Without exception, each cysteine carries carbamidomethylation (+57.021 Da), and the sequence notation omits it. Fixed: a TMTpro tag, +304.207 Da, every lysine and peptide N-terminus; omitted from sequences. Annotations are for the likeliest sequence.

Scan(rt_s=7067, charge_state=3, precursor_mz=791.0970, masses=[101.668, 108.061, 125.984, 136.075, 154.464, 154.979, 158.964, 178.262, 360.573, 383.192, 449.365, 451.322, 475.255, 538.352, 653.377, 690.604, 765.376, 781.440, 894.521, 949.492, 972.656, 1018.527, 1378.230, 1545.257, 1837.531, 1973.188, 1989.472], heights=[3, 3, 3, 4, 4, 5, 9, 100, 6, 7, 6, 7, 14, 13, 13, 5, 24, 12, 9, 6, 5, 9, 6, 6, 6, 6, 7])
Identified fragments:
451.322,y1
538.352,y2
653.377,y3
781.440,y4
894.521,y5
765.376,b4
949.492,b6
1018.527,b7-H2O
Potential peptides:
1. MEEALASLAQELQDSK, probability 90%
Modified residues: only the fixed ones | Calculated mass: 2370.2598 Da | Precursor error: +4.0 ppm | Bonds covered: 7 of 15 | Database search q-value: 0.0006 | Protein match: FYVE and coiled-coil domain-containing protein 1 (Fyco1, Q8VDC1) | Species: Mus musculus | Precursor neutral mass: 2370.269 Da | Order not fixed by the main ion series: M1-A4, L5-A6, S7-E11

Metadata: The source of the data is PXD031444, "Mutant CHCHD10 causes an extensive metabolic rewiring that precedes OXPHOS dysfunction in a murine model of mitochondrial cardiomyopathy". The origin of the sample is Mus musculus. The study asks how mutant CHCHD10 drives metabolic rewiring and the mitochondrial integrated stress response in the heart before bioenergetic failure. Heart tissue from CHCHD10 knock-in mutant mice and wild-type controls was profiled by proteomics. Sample conditions: material: heart. Digestion: trypsin. Spectra were acquired by HCD fragmentation; the instrument was Orbitrap Fusion Lumos.